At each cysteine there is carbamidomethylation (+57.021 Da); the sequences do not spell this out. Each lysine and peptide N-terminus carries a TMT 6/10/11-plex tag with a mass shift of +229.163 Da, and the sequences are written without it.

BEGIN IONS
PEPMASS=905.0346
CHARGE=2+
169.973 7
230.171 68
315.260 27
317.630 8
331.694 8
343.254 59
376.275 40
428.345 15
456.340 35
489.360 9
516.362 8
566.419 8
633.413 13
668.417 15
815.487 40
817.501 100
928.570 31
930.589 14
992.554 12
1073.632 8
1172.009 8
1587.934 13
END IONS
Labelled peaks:
- 376.275: y1 +K
- 489.360: y2 +L
- 633.413: y4 +GS
- 817.501: y6 +PS
- 930.589: y7 +L
- 343.254: b1 +L
- 456.340: b2 +I
- 668.417: b4-CH4SO
- 815.487: b5-CH4SO
- 928.570: b6-CH4SO
- 315.260: a1
- 428.345: a2
- 230.171: whole tag
Match: LIM[+15.9949]EFLPSGSLK, 99%
Mods: oxidation on M3; Chemical formula: C78[13C]8H143N15[15N]2O22S; Calculated mass: 1808.0523 Da; Bond coverage: 7 of 11; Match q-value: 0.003; Order taken from the database: M3-F5, P7-S8, G9-S10

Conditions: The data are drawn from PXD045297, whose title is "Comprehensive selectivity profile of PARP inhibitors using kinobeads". The sample was taken from Homo sapiens. Lysate mix (HEK293, K-562, placenta, HepG2) incubated with kinobeads and inhibitor dose series (30 uM start, 5-fold dilution); TMT labelled, no offline fractionation, Orbitrap LC-MS/MS. Sample details: material: lysate mix of HEK293, K-562, HepG2 cells and placenta; method: kinobeads pull-down, TMT labelled. Proteolytic enzyme: trypsin.